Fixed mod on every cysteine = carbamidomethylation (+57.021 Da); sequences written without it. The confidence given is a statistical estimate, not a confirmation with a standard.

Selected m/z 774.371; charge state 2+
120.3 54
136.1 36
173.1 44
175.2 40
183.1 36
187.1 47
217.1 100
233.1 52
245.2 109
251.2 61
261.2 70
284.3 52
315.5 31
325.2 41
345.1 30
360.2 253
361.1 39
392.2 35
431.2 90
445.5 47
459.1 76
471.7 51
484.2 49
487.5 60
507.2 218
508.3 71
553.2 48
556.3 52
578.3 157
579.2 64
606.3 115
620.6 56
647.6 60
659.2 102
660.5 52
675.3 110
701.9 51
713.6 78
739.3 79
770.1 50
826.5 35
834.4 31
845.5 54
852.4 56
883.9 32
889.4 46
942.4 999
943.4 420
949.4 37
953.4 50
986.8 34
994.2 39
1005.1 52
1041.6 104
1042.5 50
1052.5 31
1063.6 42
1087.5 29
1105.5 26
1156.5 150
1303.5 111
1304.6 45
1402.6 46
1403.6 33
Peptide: FPFDVPGEPLNCR
Conf.: firm
Chemical formula: C70H102N18O20S | Monoisotopic mass: 1546.7238 Da | Explained intensity: 59% | Backbone bonds with an ion: 7 of 12 | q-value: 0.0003 | From protein: Titin isoform X1 (ttn.1, A0AC58GHJ4) | Protein positions: 13407-13419 | Organism: Danio rerio | Measured neutral mass: 1546.727 Da | Residues whose order the peaks leave open: F1-P2, G7-E8, P9-C12
Assigned peaks:
120.3 54 ?
136.1 36 ?
173.1 44 ?
175.2 40 y1
183.1 36 ?
187.1 47 ?
217.1 100 a2
233.1 52 ?
245.2 109 b2
251.2 61 ?
261.2 70 ?
284.3 52 ?
315.5 31 ?
325.2 41 ?
345.1 30 ?
360.2 253 ?
361.1 39 ?
392.2 35 b3
431.2 90 y3-H2O
445.5 47 ?
459.1 76 ?
471.7 51 y8++
484.2 49 ?
487.5 60 ?
507.2 218 b4
508.3 71 b4 13C
553.2 48 ?
556.3 52 ?
578.3 157 a5
579.2 64 ?
606.3 115 b5
620.6 56 ?
647.6 60 ?
659.2 102 y5
660.5 52 ?
675.3 110 a6
701.9 51 ?
713.6 78 ?
739.3 79 ?
770.1 50 ?
826.5 35 ?
834.4 31 ?
845.5 54 y7
852.4 56 ?
883.9 32 ?
889.4 46 b8
942.4 999 y8
943.4 420 y8 13C
949.4 37 ?
953.4 50 ?
986.8 34 ?
994.2 39 ?
1005.1 52 ?
1041.6 104 y9
1042.5 50 y9 13C
1052.5 31 ?
1063.6 42 ?
1087.5 29 ?
1105.5 26 ?
1156.5 150 y10
1303.5 111 y11
1304.6 45 y11 13C
1402.6 46 ?
1403.6 33 ?

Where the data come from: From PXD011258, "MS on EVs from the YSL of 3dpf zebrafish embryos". Sample organism: Danio rerio. The sample: material: extracellular vesicles. Cleaved with trypsin. Precursors were fragmented using HCD; instrument: LTQ Orbitrap. Fragments were measured at unit resolution, so match them within 0.5 m/z.